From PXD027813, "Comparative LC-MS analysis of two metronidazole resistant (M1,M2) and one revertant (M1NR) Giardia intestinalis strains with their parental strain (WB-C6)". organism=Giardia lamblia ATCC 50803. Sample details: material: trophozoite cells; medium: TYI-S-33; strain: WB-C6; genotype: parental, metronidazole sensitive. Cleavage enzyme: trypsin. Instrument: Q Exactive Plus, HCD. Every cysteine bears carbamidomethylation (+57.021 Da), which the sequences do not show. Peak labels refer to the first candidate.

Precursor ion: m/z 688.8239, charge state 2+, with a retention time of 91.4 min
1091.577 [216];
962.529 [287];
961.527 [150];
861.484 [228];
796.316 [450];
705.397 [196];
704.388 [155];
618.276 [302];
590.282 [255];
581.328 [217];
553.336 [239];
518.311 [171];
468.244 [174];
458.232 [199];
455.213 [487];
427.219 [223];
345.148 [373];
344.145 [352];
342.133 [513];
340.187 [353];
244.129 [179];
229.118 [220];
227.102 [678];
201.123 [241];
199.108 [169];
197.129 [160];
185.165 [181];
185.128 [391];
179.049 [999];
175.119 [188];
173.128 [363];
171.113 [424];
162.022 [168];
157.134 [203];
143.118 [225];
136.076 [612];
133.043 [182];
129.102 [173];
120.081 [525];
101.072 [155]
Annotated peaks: 179.05 -> y1; 796.32 -> y6; 171.11 -> b2; 468.24 -> b5; 581.33 -> b6; 143.12 -> a2; 553.34 -> a6; 340.19 -> int(PEI); 455.21 -> int(IPED); 618.28 -> int(PEDLY); 133.04 -> immonium C(cam); 136.08 -> immonium Y
Proposed peptide: GLAPEIPEDLYC, fair, 75% or another sequence or form, speculative, 25%
Neutral mass: 1375.633 Da